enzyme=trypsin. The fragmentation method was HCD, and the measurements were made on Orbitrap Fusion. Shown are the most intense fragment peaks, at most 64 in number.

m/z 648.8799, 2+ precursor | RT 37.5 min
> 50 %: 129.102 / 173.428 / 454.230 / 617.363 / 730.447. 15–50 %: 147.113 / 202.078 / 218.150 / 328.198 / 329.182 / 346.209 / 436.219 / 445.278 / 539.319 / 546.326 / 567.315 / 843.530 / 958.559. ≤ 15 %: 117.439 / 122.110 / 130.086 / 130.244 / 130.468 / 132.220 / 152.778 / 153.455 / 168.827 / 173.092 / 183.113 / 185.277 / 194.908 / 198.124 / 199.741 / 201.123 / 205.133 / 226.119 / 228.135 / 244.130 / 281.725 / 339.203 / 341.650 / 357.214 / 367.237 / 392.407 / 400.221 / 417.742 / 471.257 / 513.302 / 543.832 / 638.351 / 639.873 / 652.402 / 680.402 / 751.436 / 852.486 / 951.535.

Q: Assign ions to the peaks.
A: y1+ +K at 147.11 | y2+ +A at 218.15 | y3+ +Q at 346.21 | y4+ +V at 445.28 | y5+ +T at 546.33 | y6+ +A at 617.36 | y7+ +I at 730.45 | y8+ +I at 843.53 | y9+ +D at 958.56 | y10++ +K at 543.83 | b3+ +(-17.03)-QVK at 339.20 | b4+ +D at 454.23 | b5+ +I at 567.32 | b6+ +I at 680.40 | b7+ +A at 751.44 | b8+ +T at 852.49 | y1-H2O+ at 129.10 | y1-NH3+ at 130.09 | y2-NH3+ at 201.12 | y3-H2O+ at 328.20 | y3-NH3+ at 329.18 | y7-NH3++ at 357.21 | b4-H2O+ at 436.22 | b8-H2O++ at 417.74 | a2+ at 183.11 | a5+ at 539.32 | a6+ at 652.40 | prec-H2O++ at 639.87 | internal AT at 173.09 | internal VQ at 228.14 | internal KD at 244.13 | internal ATVQ at 400.22

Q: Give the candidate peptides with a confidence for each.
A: (-17.03)-QVKDIIATVQAK (99%)

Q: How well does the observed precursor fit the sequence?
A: Calc. m/z 648.8797, error +0.3 ppm.